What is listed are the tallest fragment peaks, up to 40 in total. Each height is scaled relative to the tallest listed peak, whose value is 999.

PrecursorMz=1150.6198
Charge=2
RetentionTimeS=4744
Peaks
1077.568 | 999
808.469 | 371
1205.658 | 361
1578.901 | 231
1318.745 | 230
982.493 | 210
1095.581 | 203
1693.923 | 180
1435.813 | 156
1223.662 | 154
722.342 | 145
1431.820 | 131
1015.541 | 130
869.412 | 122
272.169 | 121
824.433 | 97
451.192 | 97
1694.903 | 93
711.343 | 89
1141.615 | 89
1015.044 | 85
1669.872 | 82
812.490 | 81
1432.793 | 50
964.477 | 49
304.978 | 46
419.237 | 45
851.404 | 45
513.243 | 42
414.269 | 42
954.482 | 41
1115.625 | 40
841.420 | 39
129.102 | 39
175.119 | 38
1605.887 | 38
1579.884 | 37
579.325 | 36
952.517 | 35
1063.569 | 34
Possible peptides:
  IGTPTHDFLLKPGDLLYFPR 0.99
Modified residues: none
Molecular formula: C110H166N26O28
Calculated monoisotopic mass: 2299.2365 Da
Matched intensity: 82%
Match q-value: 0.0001
Protein match: Ribosomal oxygenase 2 (Riox2, Q8CD15)
Residues the ladder does not order: I1-H6, P12-D14, L15-Y17
Matched peaks: y1+ 175.119 | y2+ 272.169 | y3+ 419.237 | y6+ 808.469 | y9+ 1077.568 | y10+ 1205.658 | y11+ 1318.745 | y12+ 1431.820 | y13+ 1578.901 | y14+ 1693.923 | b7+ 722.342 | b8+ 869.412 | b9+ 982.493 | b10+ 1095.581 | b11+ 1223.662 | b18++ 1015.044 | b19++ 1063.569 | b8-H2O+ 851.404 | b9-H2O+ 964.477 | a8+ 841.420 | precursor-H2O++ 1141.615 | internal-PTHD 451.192 | internal-HDFL 513.243 | internal-PTHDFL 711.343 | b18++ iso1 1015.541

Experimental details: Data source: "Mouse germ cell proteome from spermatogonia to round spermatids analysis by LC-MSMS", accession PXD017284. The analysed material came from Mus musculus. Recorded for this sample: material: male germ cells; fraction: fraction 5. Proteins were subjected to digestion with trypsin. Spectra from Q Exactive HF, fragmentation method HCD.